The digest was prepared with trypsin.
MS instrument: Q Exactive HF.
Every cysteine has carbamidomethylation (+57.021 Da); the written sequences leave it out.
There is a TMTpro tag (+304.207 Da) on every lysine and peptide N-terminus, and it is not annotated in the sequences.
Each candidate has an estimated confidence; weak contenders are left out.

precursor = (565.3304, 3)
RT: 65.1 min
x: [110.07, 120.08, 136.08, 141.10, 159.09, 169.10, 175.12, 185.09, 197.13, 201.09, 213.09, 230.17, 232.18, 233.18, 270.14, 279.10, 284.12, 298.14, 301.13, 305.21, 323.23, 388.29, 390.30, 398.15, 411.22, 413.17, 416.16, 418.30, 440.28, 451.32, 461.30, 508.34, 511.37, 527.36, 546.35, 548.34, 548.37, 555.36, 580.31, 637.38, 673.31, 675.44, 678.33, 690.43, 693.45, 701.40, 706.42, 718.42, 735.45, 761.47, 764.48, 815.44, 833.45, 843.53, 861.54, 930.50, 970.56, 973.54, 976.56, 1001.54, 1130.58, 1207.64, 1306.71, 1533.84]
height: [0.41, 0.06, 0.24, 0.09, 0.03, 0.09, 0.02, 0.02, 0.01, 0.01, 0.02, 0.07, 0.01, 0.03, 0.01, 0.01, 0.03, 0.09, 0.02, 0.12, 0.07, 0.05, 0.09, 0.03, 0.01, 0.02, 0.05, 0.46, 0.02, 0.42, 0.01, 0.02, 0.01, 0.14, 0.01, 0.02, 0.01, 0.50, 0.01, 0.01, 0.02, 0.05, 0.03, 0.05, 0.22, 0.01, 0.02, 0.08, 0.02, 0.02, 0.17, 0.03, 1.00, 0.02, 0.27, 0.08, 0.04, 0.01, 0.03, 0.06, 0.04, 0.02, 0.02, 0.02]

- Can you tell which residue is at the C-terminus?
  K, lysine.

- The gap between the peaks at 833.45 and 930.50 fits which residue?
  Observed 97.05, residue mass 97.05, matched to proline (P).

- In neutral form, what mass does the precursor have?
  Result 1692.969 Da; calc: (m/z − 1.00728) × 3.

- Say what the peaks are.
  451.32: y(1) +K
693.45: y(3) +EL
764.48: y(4) +A
861.54: y(5) +P
976.56: y(6) +D
418.30: b(1) +L
555.36: b(2) +H
718.42: b(3) +Y
833.45: b(4) +D
930.50: b(5) +P
1001.54: b(6) +A
1130.58: b(7) +E
675.44: y(3)-H2O
843.53: y(5)-H2O
815.44: b(4)-H2O
390.30: a(1)
527.36: a(2)
690.43: a(3)
973.54: a(6)
141.10: int PA-CO
169.10: int PA
185.09: int DP-CO
201.09: int AE
213.09: int DP
279.10: int YD
284.12: int DPA
298.14: int PAE
301.13: int HY
411.22: int PAEL
413.17: int DPAE
416.16: int HYD
110.07: immonium H
136.08: immonium Y
305.21: whole tag

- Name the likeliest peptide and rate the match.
  LHYDPAELK
Reliability: 0.99

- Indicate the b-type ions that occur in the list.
  b1, b2, b3, b4, b5, b6 and b7.

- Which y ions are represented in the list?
  y1, y3, y4, y5 and y6.

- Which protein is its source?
  Phosphorylase b kinase regulatory subunit (Phka2, A0A8I6A710), residues 311 to 319 (shared; other genes: 2).